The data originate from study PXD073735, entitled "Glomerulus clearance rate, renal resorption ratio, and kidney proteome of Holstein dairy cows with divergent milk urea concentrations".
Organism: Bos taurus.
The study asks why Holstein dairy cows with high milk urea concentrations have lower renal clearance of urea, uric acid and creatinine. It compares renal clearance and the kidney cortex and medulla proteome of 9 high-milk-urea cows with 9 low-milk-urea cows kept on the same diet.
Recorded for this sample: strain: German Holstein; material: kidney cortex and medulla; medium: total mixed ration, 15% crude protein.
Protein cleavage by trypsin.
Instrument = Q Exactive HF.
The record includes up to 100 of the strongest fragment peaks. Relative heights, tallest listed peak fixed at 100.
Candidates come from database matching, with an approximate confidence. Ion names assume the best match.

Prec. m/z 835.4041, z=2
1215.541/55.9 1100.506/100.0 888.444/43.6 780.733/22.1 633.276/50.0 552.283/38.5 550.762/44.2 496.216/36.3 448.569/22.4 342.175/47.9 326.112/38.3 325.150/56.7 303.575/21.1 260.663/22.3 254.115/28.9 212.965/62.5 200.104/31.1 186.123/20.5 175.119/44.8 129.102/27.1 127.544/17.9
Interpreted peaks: 175.119 [y1] | 326.112 [y2] | 496.216 [y4] | 633.276 [y5] | 888.444 [y8] | 1100.506 [y10] | 550.762 [y10^2] | 1215.541 [y11] | 200.104 [b2] | 342.175 [b4] | 254.115 [b3-17] | 325.150 [b4-17] | 552.283 [b6-18]
Matches: {"QAAAIDPDAALHAVC(+47.98)R": 0.90}
Theoretical neutral mass: 1668.7890 Da; Precursor mass error: +2.8 ppm; Intensity explained: 74%; Backbone bonds with an ion: 9 of 15; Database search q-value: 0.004; From protein: Superoxide dismutase [Cu-Zn] (SOD3, A0AAA9TFG3); Protein positions: 108-123; Protein's organism: Bos taurus; Precursor neutral mass: 1668.794 Da